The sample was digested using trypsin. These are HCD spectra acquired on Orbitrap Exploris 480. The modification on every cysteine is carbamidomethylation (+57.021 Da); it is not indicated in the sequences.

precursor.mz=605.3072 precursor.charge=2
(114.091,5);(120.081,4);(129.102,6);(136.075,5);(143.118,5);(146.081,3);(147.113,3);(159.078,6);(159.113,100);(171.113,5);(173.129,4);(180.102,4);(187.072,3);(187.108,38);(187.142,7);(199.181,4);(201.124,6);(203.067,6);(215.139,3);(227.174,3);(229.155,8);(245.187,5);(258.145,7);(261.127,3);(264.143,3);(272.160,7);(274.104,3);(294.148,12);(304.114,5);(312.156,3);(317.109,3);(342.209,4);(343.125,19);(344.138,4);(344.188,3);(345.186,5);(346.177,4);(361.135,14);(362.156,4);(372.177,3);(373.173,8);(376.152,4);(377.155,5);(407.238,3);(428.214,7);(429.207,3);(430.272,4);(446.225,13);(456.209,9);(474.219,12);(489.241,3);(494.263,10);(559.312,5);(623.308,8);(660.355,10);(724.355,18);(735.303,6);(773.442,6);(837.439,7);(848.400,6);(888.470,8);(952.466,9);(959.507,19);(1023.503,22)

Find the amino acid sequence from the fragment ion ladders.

The uncharged mass of the precursor at m/z 605.3072 (2+) is 1208.600 Da.

y series read C-terminus first; origin at water plus a proton (19.018):
y1 147.113: +128.095 = K
y2 294.148: +147.035 = M(+15.99)
y4 494.263: +200.115 = a mass that would fit L/I + S, or T + V
y5 623.308: +129.045 = E
y6 724.355: +101.047 = T
y7 837.439: +113.084 = L/I
y8 952.466: +115.027 = D
y9 1023.503: +71.037 = A
End of the y ladder to MH+: 186.10 = a mass that would fit S + V

b series, reading in from the N-terminus, initial value a proton (1.007):
b2 187.108: +186.101 = a mass that would fit S + V
b3 258.145: +71.037 = A
b4 373.173: +115.028 = D

So far the sequence reads <gap 186.101>ADLTE<gap 200.115>M[+15.9949]K, with masses in place of the unread parts. Any L could be I.

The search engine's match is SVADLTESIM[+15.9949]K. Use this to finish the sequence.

SV weighs 186.100, for the gap of 186.101.
SI weighs 200.116, for the gap of 200.115.
Whole peptide: calculated 1208.596 Da, measured 1208.600.

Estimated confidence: confident, 99%
Identified fragments:
129.102 y1-18
143.118 int(VA-28)
147.113 y1
159.078 int(AD-28)
159.113 a2
171.113 int(VA)
173.129 int(SI-28)
187.072 int(AD)
187.108 b2
201.124 int(SI)
215.139 int(LT)
258.145 b3
261.127 int(IM[+15.9949])
294.148 y2
312.156 y5^2+
373.173 b4
494.263 y4
559.312 y5-64
623.308 y5
660.355 y6-64
724.355 y6
773.442 y7-64
837.439 y7
888.470 y8-64
952.466 y8
959.507 y9-64
1023.503 y9